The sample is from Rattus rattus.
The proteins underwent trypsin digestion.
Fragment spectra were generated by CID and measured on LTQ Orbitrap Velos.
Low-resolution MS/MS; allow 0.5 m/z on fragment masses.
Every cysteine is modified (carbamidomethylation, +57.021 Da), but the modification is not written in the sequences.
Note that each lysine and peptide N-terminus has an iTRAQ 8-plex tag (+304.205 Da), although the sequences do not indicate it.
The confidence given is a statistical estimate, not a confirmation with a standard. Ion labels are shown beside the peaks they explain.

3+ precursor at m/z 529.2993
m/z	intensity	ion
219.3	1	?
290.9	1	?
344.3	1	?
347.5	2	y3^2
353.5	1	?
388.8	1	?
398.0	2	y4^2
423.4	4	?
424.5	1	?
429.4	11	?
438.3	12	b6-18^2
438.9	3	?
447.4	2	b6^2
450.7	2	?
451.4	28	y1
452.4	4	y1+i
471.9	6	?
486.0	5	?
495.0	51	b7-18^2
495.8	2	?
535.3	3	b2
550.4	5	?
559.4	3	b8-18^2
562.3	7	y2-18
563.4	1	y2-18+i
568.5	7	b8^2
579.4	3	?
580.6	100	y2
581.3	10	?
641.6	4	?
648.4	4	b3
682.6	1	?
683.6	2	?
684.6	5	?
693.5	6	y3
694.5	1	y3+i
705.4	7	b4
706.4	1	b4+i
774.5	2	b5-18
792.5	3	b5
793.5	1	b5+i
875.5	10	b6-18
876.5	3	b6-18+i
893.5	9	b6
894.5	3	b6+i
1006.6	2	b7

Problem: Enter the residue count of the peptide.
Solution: Residue count: 9.

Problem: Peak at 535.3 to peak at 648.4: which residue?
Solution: It works out to 113.1, which fits leucine or isoleucine (L/I) (residue mass 113.1).

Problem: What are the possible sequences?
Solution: DDLGSTLEK
Reliability: confident, 99%

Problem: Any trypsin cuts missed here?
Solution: None.

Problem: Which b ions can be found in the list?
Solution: b2, b3, b4, b5, b6, b7 and b8.

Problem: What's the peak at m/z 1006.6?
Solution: m/z 1006.6 corresponds to b7, i.e. the first 7 residues (DDLGSTL), charge 1+.